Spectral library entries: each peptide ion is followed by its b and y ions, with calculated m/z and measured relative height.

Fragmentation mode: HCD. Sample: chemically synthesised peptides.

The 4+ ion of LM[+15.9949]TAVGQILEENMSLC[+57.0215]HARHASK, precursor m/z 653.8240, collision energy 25
peak(147.113, 5) y1
peak(261.127, 3) b2
peak(362.174, 5) b3
peak(433.212, 3) b4
peak(442.241, 2) y4
peak(532.280, 12) b5
peak(583.796, 14) y10^2
peak(589.301, 3) b6
peak(594.951, 9) y15^3
peak(649.316, 12) y11^2
peak(694.339, 3) y18^3
peak(706.338, 28) y12^2
peak(717.360, 45) b7
peak(727.362, 3) y19^3
peak(770.859, 38) y13^2
peak(784.723, 5) y21^3
peak(830.444, 31) b8
peak(835.380, 100) y14^2
peak(891.922, 86) y15^2
peak(948.464, 17) y16^2
peak(1041.004, 5) y18^2

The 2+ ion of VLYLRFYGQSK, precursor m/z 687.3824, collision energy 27
peak(147.113, 41) y1
peak(213.160, 58) b2
peak(234.145, 97) y2
peak(362.203, 7) y3
peak(376.223, 19) b3
peak(419.225, 46) y4
peak(489.307, 2) b4
peak(499.775, 15) y8^2
peak(570.814, 2) b9^2
peak(581.306, 98) y9^2
peak(582.288, 16) y5
peak(614.330, 8) b10^2
peak(637.848, 69) y10^2
peak(645.408, 22) b5
peak(729.357, 22) y6
peak(792.477, 16) b6
peak(885.458, 24) y7
peak(955.540, 48) b7
peak(998.542, 28) y8
peak(1012.561, 25) b8
peak(1140.620, 100) b9
peak(1161.605, 80) y9
peak(1227.652, 48) b10
peak(1274.689, 7) y10

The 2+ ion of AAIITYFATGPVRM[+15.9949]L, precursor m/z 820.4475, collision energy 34
peak(143.081, 10) b2
peak(256.166, 100) b3
peak(279.137, 3) y2
peak(369.250, 12) b4
peak(435.238, 12) y3
peak(470.297, 12) b5
peak(631.360, 20) y5
peak(633.361, 2) b6
peak(688.381, 37) y6
peak(780.429, 1) b7
peak(789.429, 30) y7
peak(860.466, 35) y8
peak(1007.534, 35) y9
peak(1106.588, 43) b11
peak(1170.598, 21) y10
peak(1271.645, 30) y11
peak(1361.758, 2) b13
peak(1384.729, 7) y12

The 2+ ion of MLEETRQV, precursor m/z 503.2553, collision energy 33
peak(118.086, 3) y1
peak(245.132, 16) b2
peak(374.174, 3) b3
peak(402.246, 2) y3
peak(503.294, 29) y4
peak(632.336, 32) y5
peak(760.366, 1) b6
peak(761.379, 100) y6
peak(874.463, 34) y7

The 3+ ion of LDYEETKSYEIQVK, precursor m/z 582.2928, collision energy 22
peak(147.113, 2) y1
peak(229.118, 25) b2
peak(374.240, 2) y3
peak(392.182, 3) b3
peak(487.324, 3) y4
peak(497.782, 1) y8^2
peak(521.224, 2) b4
peak(548.306, 7) y9^2
peak(612.827, 11) y10^2
peak(616.366, 5) y5
peak(629.777, 1) b10^2
peak(677.348, 19) y11^2
peak(758.880, 100) y12^2
peak(779.430, 2) y6
peak(816.394, 58) y13^2
peak(866.462, 5) y7